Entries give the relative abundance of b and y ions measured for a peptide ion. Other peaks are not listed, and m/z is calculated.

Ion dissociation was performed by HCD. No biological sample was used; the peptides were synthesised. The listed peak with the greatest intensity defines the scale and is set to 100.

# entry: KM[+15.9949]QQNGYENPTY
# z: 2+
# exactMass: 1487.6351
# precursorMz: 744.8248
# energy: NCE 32
     Mass Intensity assignment
-----------------------------
  182.081      15.0        y1
  276.138       9.2        b2
  283.129      41.9        y2
  352.163       4.3     b6 2+
  380.182     100.0        y3
  494.225      11.3        y4
  532.255       7.6        b4
  555.238       5.5     b9 2+
  646.298      11.7        b5
  654.288       5.6    b11 2+
  703.319      15.5        b6
  866.383      28.7        b7
  995.425      38.2        b8
 1109.468      91.7        b9

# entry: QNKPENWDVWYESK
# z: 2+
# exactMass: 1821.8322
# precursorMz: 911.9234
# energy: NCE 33
     Mass Intensity assignment
-----------------------------
  147.113      27.2        y1
  234.145     100.0        y2
  243.109      18.4        b2
  363.187      41.6        y3
  371.204       8.3        b3
  526.251      62.3        y4
  712.330      60.9        y5
  726.825       8.5    y11 2+
  790.873      15.9    y12 2+
  811.398      32.3        y6
  926.425       9.5        y7
 1112.505      17.3        y8
 1226.548      13.4        y9
 1452.643      86.9       y11

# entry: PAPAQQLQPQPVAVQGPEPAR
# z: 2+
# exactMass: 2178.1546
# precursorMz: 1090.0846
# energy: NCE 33
     Mass Intensity assignment
-----------------------------
  169.097       9.7        b2
  175.119       4.0        y1
  266.150       3.3        b3
  337.187       6.0        b4
  343.209      10.0        y3
  465.246       8.9        b5
  569.304       4.6        y5
  593.304      10.0        b6
  626.326       9.1        y6
  706.388       9.1        b7
  737.394       4.2    y14 2+
  754.384       7.1        y7
  834.447      13.8        b8
  853.453       7.2        y8
  924.490       9.2        y9
 1006.040       3.7    y19 2+
 1023.558       2.3       y10
 1059.558       2.3       b10
 1120.611      24.4       y11
 1248.670       4.0       y12
 1345.722     100.0       y13
 1473.781      18.1       y14
 1586.865      12.2       y15
 1714.923       4.9       y16

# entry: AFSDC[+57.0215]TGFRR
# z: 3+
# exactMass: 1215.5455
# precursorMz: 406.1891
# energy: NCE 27
     Mass Intensity assignment
-----------------------------
  175.119       3.8        y1
  219.113       4.7        b2
  268.159       0.6     y4 2+
  306.145       0.2        b3
  318.682       0.9     y5 2+
  398.698      24.0     y6 2+
  456.211       8.3     y7 2+
  499.727     100.0     y8 2+
  535.310       0.8        y4
  573.261      18.6     y9 2+
  636.358       0.4        y5

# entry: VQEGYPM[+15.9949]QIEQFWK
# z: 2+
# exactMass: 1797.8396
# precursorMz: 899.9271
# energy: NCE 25
     Mass Intensity assignment
-----------------------------
  147.113       3.6        y1
  228.134      25.2        b2
  333.192       7.3        y2
  357.177      10.9        b3
  414.198       7.7        b4
  480.261       5.4        y3
  577.262      18.5        b5
  608.319       5.7        y4
  611.800      30.9     y9 2+
  674.314       0.7        b6
  693.332       3.5    y10 2+
  737.362      12.0        y5
  786.364      10.1    y12 2+
  821.350       1.5        b7
  949.408       1.4        b8
  978.504       4.5        y7
 1062.492       3.1        b9
 1125.540       2.7        y8
 1191.535       1.4       b10
 1222.593     100.0        y9
 1319.594       1.2       b11
 1385.656       6.5       y10
 1442.677      16.7       y11
 1466.662       2.7       b12
 1571.720      19.2       y12
 1652.741       1.4       b13

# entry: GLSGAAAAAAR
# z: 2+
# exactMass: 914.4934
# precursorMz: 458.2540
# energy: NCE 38
     Mass Intensity assignment
-----------------------------
  171.113      42.1        b2
  175.119      37.8        y1
  230.137       1.0     y5 2+
  246.156       8.2        y2
  258.145       7.6        b3
  265.656       0.9     y6 2+
  301.174       0.4     y7 2+
  315.166       1.4        b4
  317.193      15.0        y3
  386.203       2.1        b5
  388.230      43.0        y4
  457.241       0.8        b6
  459.267      75.3        y5
  530.305      88.6        y6
  601.342      30.3        y7
  658.363      57.1        y8
  745.395     100.0        y9

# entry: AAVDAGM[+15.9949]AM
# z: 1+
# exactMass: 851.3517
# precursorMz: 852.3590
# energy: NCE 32
     Mass Intensity assignment
-----------------------------
  143.081      33.5        b2
  221.095      46.9        y2
  242.150      45.0        b3
  357.177      88.0        b4
  368.131      62.5        y3
  425.152      36.7        y4
  428.214      37.5        b5
  485.235     100.0        b6
  496.189      40.7        y5
  632.271      51.2        b7